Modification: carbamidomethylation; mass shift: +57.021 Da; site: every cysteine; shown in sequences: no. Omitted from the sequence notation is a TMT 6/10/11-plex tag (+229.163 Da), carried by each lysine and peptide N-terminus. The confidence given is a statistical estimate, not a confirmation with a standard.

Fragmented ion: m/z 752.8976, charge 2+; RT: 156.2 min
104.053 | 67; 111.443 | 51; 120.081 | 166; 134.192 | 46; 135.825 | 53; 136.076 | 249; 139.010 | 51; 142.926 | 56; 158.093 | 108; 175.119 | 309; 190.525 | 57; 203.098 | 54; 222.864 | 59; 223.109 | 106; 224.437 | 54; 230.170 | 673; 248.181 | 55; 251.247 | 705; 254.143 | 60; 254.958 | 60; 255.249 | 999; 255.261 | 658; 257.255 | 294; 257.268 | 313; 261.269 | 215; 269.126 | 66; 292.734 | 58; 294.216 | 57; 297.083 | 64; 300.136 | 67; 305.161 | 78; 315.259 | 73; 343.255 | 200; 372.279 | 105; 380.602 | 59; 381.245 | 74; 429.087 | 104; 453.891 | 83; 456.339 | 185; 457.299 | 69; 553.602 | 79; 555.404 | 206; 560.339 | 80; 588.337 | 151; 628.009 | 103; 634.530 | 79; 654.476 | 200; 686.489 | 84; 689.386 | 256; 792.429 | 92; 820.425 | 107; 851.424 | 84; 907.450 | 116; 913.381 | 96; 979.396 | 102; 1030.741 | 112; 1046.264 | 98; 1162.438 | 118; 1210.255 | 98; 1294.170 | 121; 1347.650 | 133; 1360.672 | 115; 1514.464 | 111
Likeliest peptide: GLGMTMSYLFR (98%)
PTMs: only the fixed ones
Formula: C65[13C]4H110N15[15N]O17S2
Precursor mass error: +1.7 ppm
Explained intensity: 27%
Bonds covered: 6 of 10
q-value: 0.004
Observed mass: 1503.781 Da
Peak labels: y1 at 175.119, b3 at 457.299, b4 at 588.337, b5 at 689.386, b6 at 820.425, b7 at 907.450, y1-NH3 at 158.093, y2-NH3 at 305.161, a2 at 372.279, a4 at 560.339, a6 at 792.429, immonium M at 104.053, immonium F at 120.081, immonium Y at 136.076, whole tag at 230.170

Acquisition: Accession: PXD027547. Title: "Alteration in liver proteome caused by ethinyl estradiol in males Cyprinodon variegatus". Sampled organism(s): Cyprinodon variegatus. Sample details: run type: fraction series; material: liver; sex: male; TMT mix: 5 ethinyl estradiol 100 ng/L pools and 5 solvent control (DMSO) pools; time: 7 days exposure. The protease here was trypsin. Recorded on LTQ Orbitrap Elite.